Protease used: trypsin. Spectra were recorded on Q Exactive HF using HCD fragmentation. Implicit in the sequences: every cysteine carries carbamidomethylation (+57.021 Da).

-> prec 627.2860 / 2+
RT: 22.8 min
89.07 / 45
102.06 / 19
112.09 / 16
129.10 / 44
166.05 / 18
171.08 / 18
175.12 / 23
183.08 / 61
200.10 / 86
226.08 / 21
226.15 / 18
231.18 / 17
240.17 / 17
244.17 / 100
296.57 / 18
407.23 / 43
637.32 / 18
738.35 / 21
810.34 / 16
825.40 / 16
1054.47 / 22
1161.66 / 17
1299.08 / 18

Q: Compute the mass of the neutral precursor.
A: 1252.557 Da, obtained as 2 × (m/z − 1.00728).

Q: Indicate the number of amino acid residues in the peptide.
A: 11 residues in total.

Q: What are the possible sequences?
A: AQNDSTTEYPK (prob. 99%)

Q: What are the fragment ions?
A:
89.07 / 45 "n/a"
102.06 / 19 "Imm-E"
112.09 / 16 "n/a"
129.10 / 44 "y1-H2O"
166.05 / 18 "n/a"
171.08 / 18 "n/a"
175.12 / 23 "n/a"
183.08 / 61 "b2-NH3"
200.10 / 86 "b2"
226.08 / 21 "n/a"
226.15 / 18 "y2-H2O"
231.18 / 17 "n/a"
240.17 / 17 "n/a"
244.17 / 100 "y2"
296.57 / 18 "n/a"
407.23 / 43 "y3"
637.32 / 18 "y5"
738.35 / 21 "n/a"
810.34 / 16 "n/a"
825.40 / 16 "y7"
1054.47 / 22 "y9"
1161.66 / 17 "n/a"
1299.08 / 18 "n/a"

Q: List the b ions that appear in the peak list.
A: b2.

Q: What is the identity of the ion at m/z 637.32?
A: The signal at m/z 637.32 is annotated y5: the last 5 residues (TEYPK), charge 1+.

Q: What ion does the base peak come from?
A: m/z: 244.17 | Ion: y2 | Description: the last 2 residues (PK), charge 1+

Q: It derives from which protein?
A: UDP-N-acetylglucosamine transferase subunit ALG14 (Alg14, Q9D081, Mus musculus), residues 90 to 100.